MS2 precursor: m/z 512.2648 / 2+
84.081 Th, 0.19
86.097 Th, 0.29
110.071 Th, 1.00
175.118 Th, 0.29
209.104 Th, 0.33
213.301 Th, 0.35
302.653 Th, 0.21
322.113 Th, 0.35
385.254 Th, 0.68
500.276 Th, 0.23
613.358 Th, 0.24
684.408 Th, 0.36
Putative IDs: {"SDHALDLPR": "99%"}
Molecular formula: C43H70N14O15
Theoretical neutral mass: 1022.5145 Da
Measured neutral mass: 1022.515 Da
Residues the ladder does not order: S1-H3, L7-P8
Peaks accounted for:
86.10 imm(L/I)
110.07 imm(H)
175.12 y1
209.10 int. HA
322.11 b3-H2O
385.25 y3
500.28 y4
613.36 y5
684.41 y6

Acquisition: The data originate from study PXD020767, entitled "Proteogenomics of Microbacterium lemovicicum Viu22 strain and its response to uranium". The sample material stems from Microbacterium sp. LEw-1055. Sample details: strain: Viu22. Protease for the digest: trypsin. These spectra were measured on Q Exactive HF.